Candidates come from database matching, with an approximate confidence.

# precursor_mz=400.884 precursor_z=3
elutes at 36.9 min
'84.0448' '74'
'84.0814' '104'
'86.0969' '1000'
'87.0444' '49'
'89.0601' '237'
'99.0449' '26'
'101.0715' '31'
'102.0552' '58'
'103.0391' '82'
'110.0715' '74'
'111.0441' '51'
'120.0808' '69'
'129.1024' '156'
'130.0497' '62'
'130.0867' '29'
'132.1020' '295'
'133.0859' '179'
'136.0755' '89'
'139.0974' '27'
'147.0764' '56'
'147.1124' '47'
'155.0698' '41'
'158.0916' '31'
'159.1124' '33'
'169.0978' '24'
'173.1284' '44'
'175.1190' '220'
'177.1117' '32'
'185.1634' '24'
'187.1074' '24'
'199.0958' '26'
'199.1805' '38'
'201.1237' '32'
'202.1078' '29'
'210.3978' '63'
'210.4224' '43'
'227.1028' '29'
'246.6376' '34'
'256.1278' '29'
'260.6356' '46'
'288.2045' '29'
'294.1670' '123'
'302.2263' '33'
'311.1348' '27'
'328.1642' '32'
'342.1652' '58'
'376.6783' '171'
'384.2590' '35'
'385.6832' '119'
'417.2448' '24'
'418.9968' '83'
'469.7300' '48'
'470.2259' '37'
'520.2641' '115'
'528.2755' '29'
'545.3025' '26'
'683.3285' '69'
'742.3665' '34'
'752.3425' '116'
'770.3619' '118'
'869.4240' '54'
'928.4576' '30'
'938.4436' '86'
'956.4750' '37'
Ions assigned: 132.1020 y1, 294.1670 b2, 520.2641 b4, 260.6356 b4²⁺, 683.3285 b5, 342.1652 b5²⁺, 770.3619 b6, 385.6832 b6²⁺, 869.4240 b7, 956.4750 b8, 187.1074 b3-H2O²⁺, 752.3425 b6-H2O, 376.6783 b6-H2O²⁺, 938.4436 b8-H2O, 469.7300 b8-H2O²⁺, 470.2259 b8-NH3²⁺, 742.3665 a6, 173.1284 internal-SL-CO, 201.1237 internal-SL, 227.1028 internal-PE, 84.0448 imm(E-H2O), 86.0969 imm(L/I), 102.0552 imm(E), 110.0715 imm(H), 136.0755 imm(Y)
Possible peptides:
1. RHPEYSVSLL, 0.99
Modifications: none; Molecular formula: C54H85N15O16; Theoretical neutral mass: 1199.6299 Da; Bond coverage: 7 of 9; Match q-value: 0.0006; Neutral mass: 1199.630 Da; Specificity: one end was not made by the enzyme

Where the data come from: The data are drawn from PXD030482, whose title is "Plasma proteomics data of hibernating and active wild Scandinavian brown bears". The origin of the sample is Ursus arctos arctos. Sample details: material: blood plasma (EDTA); extract: 50K MWCO filter permeate. Proteolysis: trypsin. Acquisition details: instrument Q Exactive HF, fragmentation HCD.